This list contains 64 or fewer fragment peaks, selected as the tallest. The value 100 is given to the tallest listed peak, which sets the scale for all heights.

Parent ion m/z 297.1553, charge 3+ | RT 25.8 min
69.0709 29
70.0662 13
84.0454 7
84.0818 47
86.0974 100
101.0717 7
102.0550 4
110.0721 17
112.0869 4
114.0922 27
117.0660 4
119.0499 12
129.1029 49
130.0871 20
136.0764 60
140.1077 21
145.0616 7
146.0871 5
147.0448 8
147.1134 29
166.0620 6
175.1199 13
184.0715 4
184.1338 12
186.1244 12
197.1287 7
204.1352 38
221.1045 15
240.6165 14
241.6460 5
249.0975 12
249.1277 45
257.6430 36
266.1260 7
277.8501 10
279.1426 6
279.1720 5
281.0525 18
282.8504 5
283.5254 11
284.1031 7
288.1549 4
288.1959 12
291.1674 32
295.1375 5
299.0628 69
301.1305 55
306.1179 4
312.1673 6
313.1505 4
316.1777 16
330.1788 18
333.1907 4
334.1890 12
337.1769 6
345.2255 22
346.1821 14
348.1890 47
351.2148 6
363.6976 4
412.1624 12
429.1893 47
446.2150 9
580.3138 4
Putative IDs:
  YHQIGSGK (confidence 0.99)
Precursor error: -1.5 ppm
Intensity explained: 53%
Backbone bonds with an ion: 7 of 7
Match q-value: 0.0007
Protein: Heterogeneous nuclear ribonucleoprotein D-like (HNRNPDL, O14979)
Species: Homo sapiens
Residues whose order the peaks leave open: none
Assignments:
84.0454  immonium Q-NH3
84.0818  immonium K-NH3
86.0974  immonium L/I
101.0717  immonium Q
110.0721  immonium H
117.0660  internal GS-CO
129.1029  y(1)-H2O
130.0871  y(1)-NH3
136.0764  immonium Y
145.0616  internal GS
146.0871  y(3)^2+
147.1134  y(1)
186.1244  y(2)-H2O
204.1352  y(2)
266.1260  internal HQ
291.1674  y(3)
301.1305  b(2)
330.1788  y(4)-H2O
348.1890  y(4)
363.6976  y(7)^2+
412.1624  b(3)-NH3
429.1893  b(3)

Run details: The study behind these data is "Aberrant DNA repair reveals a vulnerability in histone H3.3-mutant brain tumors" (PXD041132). Source organism: Homo sapiens. Sample details: strain: U2OS; material: cells (histone gel bands from total extract). enzyme=trypsin. Mass spectrometer Q Exactive HF, fragmentation HCD.